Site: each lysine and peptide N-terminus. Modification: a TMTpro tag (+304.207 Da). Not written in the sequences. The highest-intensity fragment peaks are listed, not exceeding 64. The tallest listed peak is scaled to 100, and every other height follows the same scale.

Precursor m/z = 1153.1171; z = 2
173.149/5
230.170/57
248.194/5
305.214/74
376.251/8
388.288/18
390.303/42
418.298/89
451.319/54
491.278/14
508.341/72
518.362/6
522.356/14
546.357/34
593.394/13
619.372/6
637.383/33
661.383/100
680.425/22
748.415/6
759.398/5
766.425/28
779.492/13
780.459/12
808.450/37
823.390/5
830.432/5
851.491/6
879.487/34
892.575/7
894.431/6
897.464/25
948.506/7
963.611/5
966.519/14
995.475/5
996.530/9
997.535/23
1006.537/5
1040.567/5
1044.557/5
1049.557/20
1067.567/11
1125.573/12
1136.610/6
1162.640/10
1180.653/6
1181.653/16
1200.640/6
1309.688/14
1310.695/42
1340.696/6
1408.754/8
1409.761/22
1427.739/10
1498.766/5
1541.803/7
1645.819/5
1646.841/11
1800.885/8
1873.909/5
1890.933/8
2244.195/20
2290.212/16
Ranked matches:
#1 LQDFASTIEVMEEGK 99%
Modified residues: only the fixed ones
Elemental formula: C89[13C]14H167N19[15N]4O33S
Precursor mass error: +1.2 ppm
Intensity explained: 64%
Protein match: Myosin-11 (Myh11, O08638)
Organism: Mus musculus
Stretches of unproven order: none
Identified fragments: 305.214 -> intact tag; 390.303 -> a1+; 418.298 -> b1+; 451.319 -> y1+; 508.341 -> y2+; 518.362 -> a2+; 546.357 -> b2+; 619.372 -> y3-H2O+; 637.383 -> y3+; 661.383 -> b3+; 748.415 -> y4-H2O+; 766.425 -> y4+; 780.459 -> a4+; 808.450 -> b4+; 851.491 -> a5+; 879.487 -> b5+; 897.464 -> y5+; 948.506 -> b6-H2O+; 966.519 -> b6+; 996.530 -> y6+; 1049.557 -> b7-H2O+; 1067.567 -> b7+; 1125.573 -> y7+; 1162.640 -> b8-H2O+; 1180.653 -> b8+; 1309.688 -> b9+; 1408.754 -> b10+

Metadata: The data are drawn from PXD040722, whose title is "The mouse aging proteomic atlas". This sample is of Mus musculus origin. Experimental condition: strain: C57BL/6J; genotype: wild type; mixed in run: ages 6, 15, 24 and 30 months. Cleaved with trypsin. Instrument = Orbitrap Fusion Lumos.